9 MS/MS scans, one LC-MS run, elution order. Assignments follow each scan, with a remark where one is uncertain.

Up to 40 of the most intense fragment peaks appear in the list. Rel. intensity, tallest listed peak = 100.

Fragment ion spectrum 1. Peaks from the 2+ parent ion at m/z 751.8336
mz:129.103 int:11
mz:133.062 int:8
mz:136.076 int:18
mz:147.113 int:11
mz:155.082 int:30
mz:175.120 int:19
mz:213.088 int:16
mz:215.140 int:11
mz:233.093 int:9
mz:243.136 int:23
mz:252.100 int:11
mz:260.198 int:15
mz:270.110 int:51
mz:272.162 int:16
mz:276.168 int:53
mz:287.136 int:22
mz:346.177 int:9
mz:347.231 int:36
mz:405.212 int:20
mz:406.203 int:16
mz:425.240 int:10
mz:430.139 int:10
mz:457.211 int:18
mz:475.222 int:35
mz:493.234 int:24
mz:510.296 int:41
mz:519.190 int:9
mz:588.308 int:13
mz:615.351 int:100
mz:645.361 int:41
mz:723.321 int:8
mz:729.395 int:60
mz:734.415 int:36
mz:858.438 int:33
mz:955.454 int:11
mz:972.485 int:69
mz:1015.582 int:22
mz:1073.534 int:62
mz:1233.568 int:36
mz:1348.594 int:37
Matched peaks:
b2: 155.082
y1: 175.120
int. PD: 213.088
int. LE-CO: 215.140
int. LE: 243.136
b3-H2O: 252.100
b3: 270.110
y2: 276.168
y3: 405.212
b4: 430.139
y5: 615.351
y12++: 723.321
y6: 729.395
y7: 858.438
y8-NH3: 955.454
y8: 972.485
y9: 1073.534
y10: 1233.568
y11: 1348.594
Peptide: GPDC(cam)TNQ(deam)NPLETR
Confidence in the match: 90%
Competing matches: none found

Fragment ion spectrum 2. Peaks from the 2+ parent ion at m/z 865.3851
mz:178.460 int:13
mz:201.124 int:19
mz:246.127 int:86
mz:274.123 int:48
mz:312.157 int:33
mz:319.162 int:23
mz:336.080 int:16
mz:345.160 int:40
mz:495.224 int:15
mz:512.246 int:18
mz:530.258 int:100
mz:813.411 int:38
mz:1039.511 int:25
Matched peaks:
a2: 246.127
b2: 274.123
y3: 319.162
b3: 345.160
y5: 530.258
y8: 813.411
y10: 1039.511
Peptide: C(cam)IAADC(cam)PEPSVPNN(deam)GK
Confidence in the match: 75%
Competing matches: C(cam)IAADC(cam)PEPSVPN(deam)NGK 5%; none of these 20%

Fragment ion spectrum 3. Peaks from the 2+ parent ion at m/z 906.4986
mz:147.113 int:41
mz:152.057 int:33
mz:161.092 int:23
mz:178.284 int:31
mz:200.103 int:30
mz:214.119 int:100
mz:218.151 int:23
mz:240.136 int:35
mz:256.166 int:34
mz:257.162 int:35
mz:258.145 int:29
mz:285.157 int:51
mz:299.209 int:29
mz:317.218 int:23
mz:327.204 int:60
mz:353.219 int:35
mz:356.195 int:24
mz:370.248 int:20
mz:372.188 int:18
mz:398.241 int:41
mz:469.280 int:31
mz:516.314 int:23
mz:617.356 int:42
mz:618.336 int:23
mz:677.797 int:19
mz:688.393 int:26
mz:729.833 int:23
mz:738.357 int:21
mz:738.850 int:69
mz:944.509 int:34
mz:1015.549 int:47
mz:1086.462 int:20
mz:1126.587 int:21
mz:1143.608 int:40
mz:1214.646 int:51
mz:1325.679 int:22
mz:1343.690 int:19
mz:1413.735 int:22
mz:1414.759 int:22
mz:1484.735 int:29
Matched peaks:
y1: 147.113
b3: 214.119
y2: 218.151
int. AAL: 256.166
y3-H2O: 299.209
y3: 317.218
int. AALA: 327.204
int. QATA: 372.188
y5: 516.314
y6: 617.356
y7: 688.393
y9: 944.509
y10: 1015.549
y11-NH3: 1126.587
y11: 1143.608
y12: 1214.646
Peptide: AAAQAALAQAQQATAQVAK with an M+1 precursor
Confidence in the match: 95%
Competing matches: none found

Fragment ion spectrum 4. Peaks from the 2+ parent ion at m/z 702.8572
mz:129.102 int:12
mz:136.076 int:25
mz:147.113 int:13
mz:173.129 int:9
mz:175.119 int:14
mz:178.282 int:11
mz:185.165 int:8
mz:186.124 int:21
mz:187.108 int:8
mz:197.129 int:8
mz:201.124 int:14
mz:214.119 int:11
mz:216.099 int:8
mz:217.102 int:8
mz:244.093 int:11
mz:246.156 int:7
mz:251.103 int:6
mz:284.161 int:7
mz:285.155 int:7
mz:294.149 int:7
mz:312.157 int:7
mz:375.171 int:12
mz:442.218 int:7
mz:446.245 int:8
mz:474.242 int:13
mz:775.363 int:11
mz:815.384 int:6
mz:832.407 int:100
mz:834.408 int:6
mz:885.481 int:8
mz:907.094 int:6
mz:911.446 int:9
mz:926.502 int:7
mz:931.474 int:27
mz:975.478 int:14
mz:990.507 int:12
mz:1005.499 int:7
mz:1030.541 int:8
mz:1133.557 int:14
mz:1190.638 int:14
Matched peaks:
y1: 175.119
b4: 375.171
a5: 446.245
b5: 474.242
y8-NH3: 815.384
y8: 832.407
y9: 931.474
y10: 1030.541
y11: 1133.557
Peptide: TGLCVVPGNGFGQR
Confidence in the match: 90%
Competing matches: none found

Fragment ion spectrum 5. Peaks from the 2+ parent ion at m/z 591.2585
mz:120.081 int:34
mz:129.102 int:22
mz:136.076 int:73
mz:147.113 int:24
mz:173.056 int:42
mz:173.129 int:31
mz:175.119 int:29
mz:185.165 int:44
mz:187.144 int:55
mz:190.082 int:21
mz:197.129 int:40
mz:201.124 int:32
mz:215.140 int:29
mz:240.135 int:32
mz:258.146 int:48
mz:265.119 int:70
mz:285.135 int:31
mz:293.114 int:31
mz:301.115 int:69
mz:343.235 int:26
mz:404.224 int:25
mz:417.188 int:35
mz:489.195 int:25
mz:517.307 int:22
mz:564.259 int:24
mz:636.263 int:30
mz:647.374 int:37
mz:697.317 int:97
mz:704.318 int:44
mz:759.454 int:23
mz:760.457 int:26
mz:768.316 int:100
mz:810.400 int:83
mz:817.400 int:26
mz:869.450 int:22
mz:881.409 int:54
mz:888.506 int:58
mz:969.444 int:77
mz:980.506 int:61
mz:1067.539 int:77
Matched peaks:
F immonium: 120.081
b2: 173.056
b3: 301.115
y4: 417.188
int. GM(ox)FH: 489.195
y5: 564.259
y7-CH4SO: 704.318
y7: 768.316
y8-CH4SO: 817.400
y8: 881.409
Peptide: GDQLGM(ox)FHFGG
Confidence in the match: 99%
Competing matches: none found

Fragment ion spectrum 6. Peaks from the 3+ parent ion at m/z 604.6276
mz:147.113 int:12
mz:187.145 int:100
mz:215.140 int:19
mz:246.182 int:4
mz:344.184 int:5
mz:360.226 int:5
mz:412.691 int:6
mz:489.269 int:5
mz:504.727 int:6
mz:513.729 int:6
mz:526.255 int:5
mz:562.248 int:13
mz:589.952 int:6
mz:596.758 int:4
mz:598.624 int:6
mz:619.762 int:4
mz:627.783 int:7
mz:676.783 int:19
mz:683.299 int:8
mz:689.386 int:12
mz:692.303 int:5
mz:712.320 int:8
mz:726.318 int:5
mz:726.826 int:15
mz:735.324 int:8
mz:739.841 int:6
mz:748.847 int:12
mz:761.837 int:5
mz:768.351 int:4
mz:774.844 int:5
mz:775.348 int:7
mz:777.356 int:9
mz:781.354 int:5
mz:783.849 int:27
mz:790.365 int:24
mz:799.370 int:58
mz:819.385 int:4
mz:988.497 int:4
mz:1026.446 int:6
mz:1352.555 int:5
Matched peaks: nothing assigned
Peptide: no peptide assigned

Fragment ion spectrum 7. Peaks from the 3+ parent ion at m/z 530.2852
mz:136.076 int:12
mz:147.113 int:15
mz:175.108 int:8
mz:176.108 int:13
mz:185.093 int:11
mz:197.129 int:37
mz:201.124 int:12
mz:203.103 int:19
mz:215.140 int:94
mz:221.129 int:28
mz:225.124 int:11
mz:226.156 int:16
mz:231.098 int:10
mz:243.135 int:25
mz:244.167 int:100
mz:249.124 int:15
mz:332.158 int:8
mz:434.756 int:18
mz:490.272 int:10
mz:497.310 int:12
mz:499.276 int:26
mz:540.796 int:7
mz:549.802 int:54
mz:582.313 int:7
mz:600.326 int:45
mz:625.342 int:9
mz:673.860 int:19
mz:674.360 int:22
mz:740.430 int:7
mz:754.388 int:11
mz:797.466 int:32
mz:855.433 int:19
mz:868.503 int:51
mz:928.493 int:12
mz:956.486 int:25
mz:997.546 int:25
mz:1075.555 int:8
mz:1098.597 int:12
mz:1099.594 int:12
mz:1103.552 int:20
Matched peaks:
y1: 147.113
int. TT-CO: 175.108
int. TT-H2O: 185.093
int. VP: 197.129
int. TT: 203.103
a2: 215.140
int. FT-CO: 221.129
b2-H2O: 225.124
y2-H2O: 226.156
int. TE: 231.098
b2: 243.135
y2: 244.167
int. FT: 249.124
y9++: 434.756
y10-H2O++: 490.272
y5: 497.310
y10++: 499.276
y11-H2O++: 540.796
y11++: 549.802
y12++: 600.326
y13++: 673.860
y13++ iso1: 674.360
y8: 797.466
y9: 868.503
y10: 997.546
y11: 1098.597
y11 iso1: 1099.594
Peptide: Q(deam)LFTTEAGSRPGVPK
Confidence in the match: 90%
Competing matches: none found

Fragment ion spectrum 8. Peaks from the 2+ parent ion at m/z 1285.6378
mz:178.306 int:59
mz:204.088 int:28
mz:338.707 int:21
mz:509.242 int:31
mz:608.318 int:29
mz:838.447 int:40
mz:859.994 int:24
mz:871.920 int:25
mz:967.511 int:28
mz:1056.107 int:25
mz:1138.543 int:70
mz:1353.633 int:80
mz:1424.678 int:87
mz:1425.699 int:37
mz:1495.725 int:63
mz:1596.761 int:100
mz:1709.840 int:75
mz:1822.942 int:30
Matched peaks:
y8: 838.447
y11: 1138.543
y13: 1353.633
y14: 1424.678
y15: 1495.725
y16: 1596.761
y17: 1709.840
y18: 1822.942
Peptide: SVGSSMAQLLTAASQGNESYTGIAAR
Confidence in the match: 90%
Competing matches: none found

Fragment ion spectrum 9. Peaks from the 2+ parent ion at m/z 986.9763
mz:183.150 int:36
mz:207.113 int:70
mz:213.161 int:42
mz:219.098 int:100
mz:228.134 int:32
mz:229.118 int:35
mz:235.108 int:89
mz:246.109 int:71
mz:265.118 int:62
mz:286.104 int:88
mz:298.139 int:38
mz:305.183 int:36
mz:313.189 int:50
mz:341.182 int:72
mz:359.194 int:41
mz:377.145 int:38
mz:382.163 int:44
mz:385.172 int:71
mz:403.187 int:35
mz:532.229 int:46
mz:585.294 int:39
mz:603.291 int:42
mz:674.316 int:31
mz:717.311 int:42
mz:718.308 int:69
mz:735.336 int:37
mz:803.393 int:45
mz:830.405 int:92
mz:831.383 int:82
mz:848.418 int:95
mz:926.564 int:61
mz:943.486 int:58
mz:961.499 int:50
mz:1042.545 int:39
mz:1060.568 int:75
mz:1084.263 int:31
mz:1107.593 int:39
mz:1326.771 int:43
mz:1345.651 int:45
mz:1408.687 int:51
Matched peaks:
int. YA-CO: 207.113
int. LV: 213.161
y2: 219.098
int. NI: 228.134
int. VE: 229.118
int. YA: 235.108
b3: 246.109
b4-H2O: 341.182
b4: 359.194
int. FDN: 377.145
y3: 382.163
b7-NH3: 718.308
b7: 735.336
b8-H2O: 830.405
b8-NH3: 831.383
b8: 848.418
b9-H2O: 943.486
b9: 961.499
b10-H2O: 1042.545
b10: 1060.568
b13-H2O: 1345.651
Peptide: SGTIFDNILVTDSVEYAE
Confidence in the match: 90%
Competing matches: none found

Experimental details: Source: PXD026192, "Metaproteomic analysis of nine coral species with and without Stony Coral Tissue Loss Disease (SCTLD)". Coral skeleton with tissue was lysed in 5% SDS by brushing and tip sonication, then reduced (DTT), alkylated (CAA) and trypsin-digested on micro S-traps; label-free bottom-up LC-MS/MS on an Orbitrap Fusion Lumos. The sample: organism: Colpophyllia natans; material: coral nubbin (tissue with skeleton). Enzyme used for proteolysis: trypsin. Spectrometer: Orbitrap Fusion Lumos.